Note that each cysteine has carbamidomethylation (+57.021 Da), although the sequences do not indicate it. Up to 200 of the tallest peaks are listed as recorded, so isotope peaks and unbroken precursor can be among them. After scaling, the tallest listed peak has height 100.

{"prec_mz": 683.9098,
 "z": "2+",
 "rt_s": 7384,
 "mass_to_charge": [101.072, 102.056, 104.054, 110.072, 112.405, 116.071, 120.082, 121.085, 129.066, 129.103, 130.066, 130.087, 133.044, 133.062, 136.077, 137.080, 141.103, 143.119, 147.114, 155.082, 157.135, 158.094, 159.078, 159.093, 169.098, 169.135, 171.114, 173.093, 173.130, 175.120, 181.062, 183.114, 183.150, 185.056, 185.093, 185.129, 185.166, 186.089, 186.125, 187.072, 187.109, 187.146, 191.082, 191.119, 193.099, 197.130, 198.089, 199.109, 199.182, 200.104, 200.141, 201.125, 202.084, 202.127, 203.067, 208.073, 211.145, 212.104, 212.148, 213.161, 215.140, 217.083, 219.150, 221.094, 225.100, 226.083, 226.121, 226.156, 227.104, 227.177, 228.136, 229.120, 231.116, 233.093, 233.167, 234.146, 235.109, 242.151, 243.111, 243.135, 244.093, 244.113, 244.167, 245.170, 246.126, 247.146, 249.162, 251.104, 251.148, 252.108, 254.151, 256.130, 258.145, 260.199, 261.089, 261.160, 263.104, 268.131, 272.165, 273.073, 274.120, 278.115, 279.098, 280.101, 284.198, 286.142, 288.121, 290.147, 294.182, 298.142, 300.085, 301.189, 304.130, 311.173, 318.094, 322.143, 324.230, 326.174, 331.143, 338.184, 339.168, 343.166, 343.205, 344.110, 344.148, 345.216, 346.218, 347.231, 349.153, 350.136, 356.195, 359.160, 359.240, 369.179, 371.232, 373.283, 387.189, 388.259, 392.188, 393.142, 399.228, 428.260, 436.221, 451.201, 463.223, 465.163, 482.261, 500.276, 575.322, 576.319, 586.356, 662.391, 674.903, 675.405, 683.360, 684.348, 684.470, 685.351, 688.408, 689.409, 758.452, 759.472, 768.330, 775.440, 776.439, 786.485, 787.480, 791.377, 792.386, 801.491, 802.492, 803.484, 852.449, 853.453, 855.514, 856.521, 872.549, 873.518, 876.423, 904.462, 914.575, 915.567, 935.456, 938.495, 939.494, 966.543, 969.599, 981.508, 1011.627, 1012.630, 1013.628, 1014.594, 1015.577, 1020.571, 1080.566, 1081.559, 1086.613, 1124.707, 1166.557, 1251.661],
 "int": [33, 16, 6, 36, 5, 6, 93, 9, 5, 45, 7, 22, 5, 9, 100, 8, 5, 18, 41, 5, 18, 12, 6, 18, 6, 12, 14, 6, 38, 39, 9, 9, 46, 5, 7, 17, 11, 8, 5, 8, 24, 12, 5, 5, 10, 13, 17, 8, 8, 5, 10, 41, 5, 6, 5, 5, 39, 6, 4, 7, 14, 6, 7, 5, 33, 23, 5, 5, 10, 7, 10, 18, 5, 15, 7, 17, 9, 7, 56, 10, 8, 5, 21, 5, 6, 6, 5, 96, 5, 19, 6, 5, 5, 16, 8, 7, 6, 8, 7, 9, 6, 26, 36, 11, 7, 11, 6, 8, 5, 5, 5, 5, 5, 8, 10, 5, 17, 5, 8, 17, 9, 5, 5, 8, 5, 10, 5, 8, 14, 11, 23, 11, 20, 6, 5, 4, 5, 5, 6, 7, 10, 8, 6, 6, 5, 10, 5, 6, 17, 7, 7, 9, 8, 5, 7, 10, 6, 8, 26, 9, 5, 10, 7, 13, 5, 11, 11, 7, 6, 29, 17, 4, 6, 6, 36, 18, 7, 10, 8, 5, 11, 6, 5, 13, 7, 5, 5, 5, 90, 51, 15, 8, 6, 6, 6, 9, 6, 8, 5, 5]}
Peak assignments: 175.120 is y1; 359.240 is y3; 575.322 is y5; 688.408 is y6; 801.491 is y7; 914.575 is y8; 1011.627 is y9; 1124.707 is y10; 243.111 is b2; 356.195 is b3; 158.094 is y1-NH3; 225.100 is b2-H2O; 226.083 is b2-NH3; 338.184 is b3-H2O; 339.168 is b3-NH3; 436.221 is b4-NH3; 662.391 is b6-NH3; 101.072 is a1; 674.903 is parent-H2O 2+; 288.121 is internal TDA; 324.230 is internal LPI; 244.113 is b2 M+1; 675.405 is parent-H2O 2+ M+1; 689.409 is y6 M+1; 802.492 is y7 M+1; 1012.630 is y9 M+1; 1013.628 is y9 M+2
Matches:
#1 QNLPILITDAIR	almost certain, 99%
Mods: none
Elemental formula: C61H107N17O18
Theoretical neutral mass: 1365.7980 Da
Precursor mass error: +5.2 ppm
Taxon: Candida albicans
Precursor neutral mass: 1365.805 Da
Another precursor seems to contribute: LGIDINDYIISK (2+, m/z 682.38): 147.114 is y1; 171.114 is b2; 234.146 is y2; 284.198 is b3; 347.231 is y3; 399.228 is b4; 852.449 is y7; 1080.566 is y9

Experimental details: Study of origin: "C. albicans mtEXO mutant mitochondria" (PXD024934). Derived from Candida albicans. Sample details: material: isolated mitochondria; extract: FASP trypsin digest. The proteins underwent trypsin digestion. Instrument and fragmentation method: LTQ Orbitrap Elite, HCD.